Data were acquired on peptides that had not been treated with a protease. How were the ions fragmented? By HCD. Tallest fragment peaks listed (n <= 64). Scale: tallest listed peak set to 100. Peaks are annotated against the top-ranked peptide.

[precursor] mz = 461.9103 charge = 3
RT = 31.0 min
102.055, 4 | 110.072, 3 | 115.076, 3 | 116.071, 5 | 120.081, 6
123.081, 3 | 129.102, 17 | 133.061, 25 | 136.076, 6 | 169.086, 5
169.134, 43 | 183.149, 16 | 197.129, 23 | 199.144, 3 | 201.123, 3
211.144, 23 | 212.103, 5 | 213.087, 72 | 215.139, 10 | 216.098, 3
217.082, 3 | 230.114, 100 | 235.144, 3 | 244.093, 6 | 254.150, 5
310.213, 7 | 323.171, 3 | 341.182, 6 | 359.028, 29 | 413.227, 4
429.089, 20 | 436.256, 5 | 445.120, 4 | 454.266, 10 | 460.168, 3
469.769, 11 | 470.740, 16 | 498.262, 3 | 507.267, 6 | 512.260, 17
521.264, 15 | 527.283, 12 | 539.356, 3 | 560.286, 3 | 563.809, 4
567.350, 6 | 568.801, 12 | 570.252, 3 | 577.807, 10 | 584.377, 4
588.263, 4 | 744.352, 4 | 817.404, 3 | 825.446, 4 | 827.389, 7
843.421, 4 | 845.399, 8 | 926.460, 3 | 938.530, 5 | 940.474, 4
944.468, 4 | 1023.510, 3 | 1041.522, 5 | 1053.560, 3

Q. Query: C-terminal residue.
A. Asparagine, N.

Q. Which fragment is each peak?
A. {"133.061": "y1", "230.114": "y2", "211.144": "b2", "310.213": "b3", "454.266": "b5", "567.350": "b6", "938.530": "b9", "469.769": "b9(2+)", "1053.560": "b10", "527.283": "b10(2+)", "577.807": "b11(2+)", "212.103": "y2-H2O", "213.087": "y2-NH3", "436.256": "b5-H2O", "568.801": "b11-H2O(2+)", "183.149": "a2", "539.356": "a6", "169.134": "internal PV-CO", "197.129": "internal PV", "201.123": "internal SL", "216.098": "internal NE-CO", "217.082": "internal DT", "244.093": "internal NE", "254.150": "internal PVG", "341.182": "internal PVGS", "460.168": "internal NEDT", "102.055": "immonium E"}

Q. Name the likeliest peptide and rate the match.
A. IPVGSLKNEDTPN
Assignment confidence: secure
Next best: nothing close

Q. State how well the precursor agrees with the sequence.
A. We calculate m/z 461.9087, so the error is +3.5 ppm.

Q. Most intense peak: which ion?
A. m/z 230.114 corresponds to y2, i.e. the last 2 residues (PN), charge 1+.